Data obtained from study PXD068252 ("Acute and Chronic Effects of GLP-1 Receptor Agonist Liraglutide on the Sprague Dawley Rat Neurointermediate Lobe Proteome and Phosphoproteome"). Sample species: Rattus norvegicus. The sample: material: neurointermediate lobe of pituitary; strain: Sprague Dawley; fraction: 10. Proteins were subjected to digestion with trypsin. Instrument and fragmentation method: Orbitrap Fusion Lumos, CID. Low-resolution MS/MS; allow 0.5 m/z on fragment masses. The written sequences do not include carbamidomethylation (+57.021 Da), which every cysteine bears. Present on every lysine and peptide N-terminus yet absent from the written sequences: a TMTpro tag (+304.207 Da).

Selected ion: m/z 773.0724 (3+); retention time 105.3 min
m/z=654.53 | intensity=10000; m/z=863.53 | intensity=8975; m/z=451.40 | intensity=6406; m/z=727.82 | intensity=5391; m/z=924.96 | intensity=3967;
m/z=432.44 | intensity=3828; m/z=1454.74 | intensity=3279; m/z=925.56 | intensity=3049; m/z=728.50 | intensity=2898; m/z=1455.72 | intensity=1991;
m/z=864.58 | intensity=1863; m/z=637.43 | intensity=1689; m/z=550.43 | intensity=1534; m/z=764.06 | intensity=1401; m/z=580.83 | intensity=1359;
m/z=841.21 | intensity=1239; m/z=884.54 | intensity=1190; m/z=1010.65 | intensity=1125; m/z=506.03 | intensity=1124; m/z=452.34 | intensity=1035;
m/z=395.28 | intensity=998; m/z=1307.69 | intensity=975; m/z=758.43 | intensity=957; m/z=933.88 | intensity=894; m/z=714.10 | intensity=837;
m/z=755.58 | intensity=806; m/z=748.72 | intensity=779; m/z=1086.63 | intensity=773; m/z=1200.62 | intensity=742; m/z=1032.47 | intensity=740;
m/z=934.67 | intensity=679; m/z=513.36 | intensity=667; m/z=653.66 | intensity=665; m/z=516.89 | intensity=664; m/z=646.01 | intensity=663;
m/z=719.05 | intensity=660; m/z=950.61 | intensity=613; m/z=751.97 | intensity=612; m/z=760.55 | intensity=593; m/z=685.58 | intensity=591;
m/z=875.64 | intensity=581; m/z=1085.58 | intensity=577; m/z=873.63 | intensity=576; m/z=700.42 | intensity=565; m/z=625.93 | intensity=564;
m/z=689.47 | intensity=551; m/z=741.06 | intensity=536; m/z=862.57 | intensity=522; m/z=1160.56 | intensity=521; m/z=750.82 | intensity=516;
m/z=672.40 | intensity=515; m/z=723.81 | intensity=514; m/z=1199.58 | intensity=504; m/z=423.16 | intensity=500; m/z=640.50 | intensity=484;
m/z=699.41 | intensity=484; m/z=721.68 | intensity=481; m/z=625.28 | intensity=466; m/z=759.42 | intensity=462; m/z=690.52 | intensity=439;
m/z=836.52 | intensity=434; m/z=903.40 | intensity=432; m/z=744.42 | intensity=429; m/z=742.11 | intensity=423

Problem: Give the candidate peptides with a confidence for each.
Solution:
#1 GFGSSYEQFFPESVK (prob. 99%)

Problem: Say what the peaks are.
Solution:
ion	m/z
y5++	432.44
y1	451.40
y1 13C	452.34
y6++	506.03
b7++	516.89
y2	550.43
b8++	580.83
y3	637.43
b9++	654.53
b10-H2O++	719.05
b10++	727.82
b12++	841.21
y5	863.53
y5 13C	864.58
b13++	884.54
b6	903.40
b14-H2O++	924.96
b14++	933.88
y6	1010.65
b7	1032.47
b8	1160.56
b9	1307.69
b10	1454.74
b10 13C	1455.72